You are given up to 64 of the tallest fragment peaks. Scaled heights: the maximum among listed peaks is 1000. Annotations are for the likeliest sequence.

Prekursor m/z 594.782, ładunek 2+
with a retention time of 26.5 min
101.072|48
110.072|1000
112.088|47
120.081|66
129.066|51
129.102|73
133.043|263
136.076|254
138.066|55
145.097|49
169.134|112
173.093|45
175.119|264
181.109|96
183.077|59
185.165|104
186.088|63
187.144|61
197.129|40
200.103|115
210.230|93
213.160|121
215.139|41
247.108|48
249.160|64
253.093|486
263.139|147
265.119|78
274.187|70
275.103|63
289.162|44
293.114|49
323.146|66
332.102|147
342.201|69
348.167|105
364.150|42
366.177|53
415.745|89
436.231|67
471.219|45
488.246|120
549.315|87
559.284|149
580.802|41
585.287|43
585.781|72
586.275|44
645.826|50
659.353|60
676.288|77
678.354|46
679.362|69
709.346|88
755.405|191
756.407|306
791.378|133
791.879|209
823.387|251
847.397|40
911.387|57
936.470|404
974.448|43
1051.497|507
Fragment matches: y1 (175.119) | y2 (289.162) | y4 (549.315) | y5 (709.346) | y6 (823.387) | y7 (936.470) | y8 (1051.497) | b2 (253.093) | b3 (366.177) | b3-H2O (348.167) | precursor-H2O 2+ (585.781) | precursor-NH3 2+ (586.275) | immonium H (110.072) | immonium R-NH3 (112.088) | immonium F (120.081) | immonium C(cam) (133.043)
Call: HDINC[+57.0215]FINR
Conf.: firm, 99%
Calculated monoisotopic mass: 1187.5506 Da; Intensity explained: 48%; Cleavages seen: 7 of 8; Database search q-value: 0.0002; Observed mass: 1187.549 Da
Probably mixed in: GQHLLEGQC[+57.0215]PVAPSER (3+), giving b2 (186.088) | b3 (323.146) | b4 (436.231) | y4 (488.246) | y5 (559.284) | b6 (678.354) | y7 (755.405)

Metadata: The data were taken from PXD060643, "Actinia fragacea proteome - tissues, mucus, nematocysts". The analysed material came from Actinia fragacea. Conditions of this sample: extract: SDT buffer protein extract, trypsin digest. The proteins underwent trypsin digestion. Instrument used: Q Exactive HF. Fragmentation used: HCD.